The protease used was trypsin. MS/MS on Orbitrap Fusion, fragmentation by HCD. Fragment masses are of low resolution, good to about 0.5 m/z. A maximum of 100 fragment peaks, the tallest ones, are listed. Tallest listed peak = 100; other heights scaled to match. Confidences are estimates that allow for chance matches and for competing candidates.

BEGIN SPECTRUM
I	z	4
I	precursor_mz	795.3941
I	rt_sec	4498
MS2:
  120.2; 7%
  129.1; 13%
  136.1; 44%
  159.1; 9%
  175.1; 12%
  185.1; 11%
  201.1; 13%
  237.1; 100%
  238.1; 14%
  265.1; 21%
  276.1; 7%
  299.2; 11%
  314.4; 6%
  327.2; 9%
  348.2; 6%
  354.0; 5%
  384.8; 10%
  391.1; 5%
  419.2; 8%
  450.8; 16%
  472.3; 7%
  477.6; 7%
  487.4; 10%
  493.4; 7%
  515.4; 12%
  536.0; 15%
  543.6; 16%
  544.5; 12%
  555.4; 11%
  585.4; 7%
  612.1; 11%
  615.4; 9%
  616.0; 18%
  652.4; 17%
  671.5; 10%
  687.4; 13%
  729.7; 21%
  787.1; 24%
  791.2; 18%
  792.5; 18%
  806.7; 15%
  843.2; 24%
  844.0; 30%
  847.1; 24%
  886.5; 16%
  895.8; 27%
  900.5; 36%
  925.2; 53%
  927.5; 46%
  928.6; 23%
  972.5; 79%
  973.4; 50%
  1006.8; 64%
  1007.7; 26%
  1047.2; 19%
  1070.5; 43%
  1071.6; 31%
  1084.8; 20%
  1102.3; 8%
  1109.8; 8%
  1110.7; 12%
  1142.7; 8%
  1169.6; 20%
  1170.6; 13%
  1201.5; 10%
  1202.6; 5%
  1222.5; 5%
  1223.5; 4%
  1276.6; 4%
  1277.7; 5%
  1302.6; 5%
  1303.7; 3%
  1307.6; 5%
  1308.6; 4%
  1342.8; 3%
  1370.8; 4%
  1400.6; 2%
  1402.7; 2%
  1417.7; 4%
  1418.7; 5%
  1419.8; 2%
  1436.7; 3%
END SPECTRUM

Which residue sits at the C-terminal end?
R = arginine.

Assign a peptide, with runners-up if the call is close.
TYTETINHHYLLFQDTDLSSFHNLLR
Assignment confidence: 99%
Also possible: -

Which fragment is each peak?
120.2 (imm(F)) | 136.1 (imm(Y)) | 175.1 (y1) | 201.1 (y3 2+) | 237.1 (a2) | 265.1 (b2) | 348.2 (b3-H2O) | 487.4 (y8 2+) | 515.4 (y4) | 652.4 (y5) | 687.4 (b11 2+) | 791.2 (precursor-H2O 4+) | 843.2 (b21 3+) | 847.1 (y14 2+) | 886.5 (y7) | 895.8 (y22 3+) | 972.5 (y24 3+) | 1047.2 (b17 2+) | 1169.6 (y19-H2O 2+) | 1201.5 (y10) | 1202.6 (y10 iso1) | 1302.6 (y11) | 1303.7 (y11 iso1) | 1342.8 (y22 2+) | 1417.7 (y12) | 1418.7 (y12 iso1)

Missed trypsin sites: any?
Zero.

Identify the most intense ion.
For m/z 237.1, the assignment is a2: the first 2 residues (TY), charge 1+, minus CO.

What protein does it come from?
General transcription factor 3C polypeptide 2 (Gtf3c2, Q8BL74), residues 782 to 807; it is shared, with other genes numbering 1.

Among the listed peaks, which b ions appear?
b2, b11, b17 and b21.